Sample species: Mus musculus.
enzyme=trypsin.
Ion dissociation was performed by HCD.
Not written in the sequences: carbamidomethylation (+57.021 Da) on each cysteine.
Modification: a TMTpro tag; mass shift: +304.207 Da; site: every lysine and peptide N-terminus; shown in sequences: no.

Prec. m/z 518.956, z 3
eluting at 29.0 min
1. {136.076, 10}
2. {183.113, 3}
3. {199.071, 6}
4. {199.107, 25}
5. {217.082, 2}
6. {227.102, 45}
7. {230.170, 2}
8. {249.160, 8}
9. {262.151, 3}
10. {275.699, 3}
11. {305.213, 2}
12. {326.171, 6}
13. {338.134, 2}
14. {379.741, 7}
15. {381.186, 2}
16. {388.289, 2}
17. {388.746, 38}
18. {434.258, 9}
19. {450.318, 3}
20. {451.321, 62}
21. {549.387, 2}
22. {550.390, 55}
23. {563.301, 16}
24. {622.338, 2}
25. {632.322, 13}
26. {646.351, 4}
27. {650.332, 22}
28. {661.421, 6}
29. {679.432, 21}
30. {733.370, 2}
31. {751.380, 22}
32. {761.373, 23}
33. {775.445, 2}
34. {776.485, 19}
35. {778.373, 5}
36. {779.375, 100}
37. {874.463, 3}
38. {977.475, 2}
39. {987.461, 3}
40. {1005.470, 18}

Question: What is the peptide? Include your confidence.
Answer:
* EESEPEVK, 99%

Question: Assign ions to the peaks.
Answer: internal-ES-H2O at 199.071; internal-EP-CO at 199.107; internal-ES at 217.082; internal-EP at 227.102; y2++ at 275.699; tag ion at 305.213; internal-PEV at 326.171; y4-H2O++ at 379.741; y4++ at 388.746; b1 at 434.258; y1 at 451.321; y2 at 550.390; b2 at 563.301; a3 at 622.338; b3-H2O at 632.322; b3 at 650.332; y3-H2O at 661.421; y3 at 679.432; a4 at 751.380; y4 at 776.485; b4 at 779.375; a6 at 977.475; b6-H2O at 987.461; b6 at 1005.470

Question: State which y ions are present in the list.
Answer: y1, y2, y3 and y4.

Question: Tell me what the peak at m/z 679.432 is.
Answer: The ion at m/z 679.432 is y3, corresponding to the last 3 residues (EVK), charge 1+.

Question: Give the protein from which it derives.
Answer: Microtubule-associated protein 1A (Map1a, Q9QYR6), residues 642 to 649.